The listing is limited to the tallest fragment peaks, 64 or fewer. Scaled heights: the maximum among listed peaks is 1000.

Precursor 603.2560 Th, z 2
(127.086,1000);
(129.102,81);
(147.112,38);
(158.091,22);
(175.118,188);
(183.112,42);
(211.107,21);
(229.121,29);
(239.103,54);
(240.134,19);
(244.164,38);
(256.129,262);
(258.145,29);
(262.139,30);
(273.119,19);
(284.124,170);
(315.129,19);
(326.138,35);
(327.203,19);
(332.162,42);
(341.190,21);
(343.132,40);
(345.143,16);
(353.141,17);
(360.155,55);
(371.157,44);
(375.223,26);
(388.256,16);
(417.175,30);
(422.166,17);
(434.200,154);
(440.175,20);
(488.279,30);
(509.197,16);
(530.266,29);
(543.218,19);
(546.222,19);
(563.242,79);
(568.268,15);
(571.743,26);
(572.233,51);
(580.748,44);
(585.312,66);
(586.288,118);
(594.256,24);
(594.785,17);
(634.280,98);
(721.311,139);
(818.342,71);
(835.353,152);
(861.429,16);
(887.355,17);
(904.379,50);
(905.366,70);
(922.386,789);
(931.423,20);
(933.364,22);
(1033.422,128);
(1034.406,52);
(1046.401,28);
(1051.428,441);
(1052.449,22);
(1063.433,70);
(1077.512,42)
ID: (+57.02)-PESNSAEGSDR [0.75]
Observed mass: 1204.497 Da
Identified fragments:
(127.086,1000) = a1;
(129.102,81) = n/a;
(147.112,38) = n/a;
(158.091,22) = y1-NH3;
(175.118,188) = y1;
(183.112,42) = n/a;
(211.107,21) = n/a;
(229.121,29) = n/a;
(239.103,54) = n/a;
(240.134,19) = n/a;
(244.164,38) = n/a;
(256.129,262) = a2;
(258.145,29) = n/a;
(262.139,30) = n/a;
(273.119,19) = y2-NH3;
(284.124,170) = b2;
(315.129,19) = n/a;
(326.138,35) = n/a;
(327.203,19) = n/a;
(332.162,42) = n/a;
(341.190,21) = n/a;
(343.132,40) = n/a;
(345.143,16) = int. SAEG;
(353.141,17) = n/a;
(360.155,55) = y3-NH3;
(371.157,44) = b3;
(375.223,26) = n/a;
(388.256,16) = n/a;
(417.175,30) = y4-NH3;
(422.166,17) = n/a;
(434.200,154) = y4;
(440.175,20) = n/a;
(488.279,30) = n/a;
(509.197,16) = n/a;
(530.266,29) = n/a;
(543.218,19) = n/a;
(546.222,19) = n/a;
(563.242,79) = y5;
(568.268,15) = n/a;
(571.743,26) = n/a;
(572.233,51) = b5;
(580.748,44) = n/a;
(585.312,66) = n/a;
(586.288,118) = n/a;
(594.256,24) = parent-H2O^2;
(594.785,17) = n/a;
(634.280,98) = y6;
(721.311,139) = y7;
(818.342,71) = n/a;
(835.353,152) = y8;
(861.429,16) = n/a;
(887.355,17) = n/a;
(904.379,50) = y9-H2O;
(905.366,70) = y9-NH3;
(922.386,789) = y9;
(931.423,20) = n/a;
(933.364,22) = n/a;
(1033.422,128) = y10-H2O;
(1034.406,52) = y10-NH3;
(1046.401,28) = n/a;
(1051.428,441) = y10;
(1052.449,22) = n/a;
(1063.433,70) = n/a;
(1077.512,42) = n/a

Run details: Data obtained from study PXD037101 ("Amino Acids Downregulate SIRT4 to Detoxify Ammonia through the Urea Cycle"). organism=Mus musculus. Sample details: material: liver; extract: carbamyl-lysine peptide immunoenrichment. Digestion of the proteins employed trypsin. Instrument used: Orbitrap Fusion Lumos. Fragmentation used: HCD.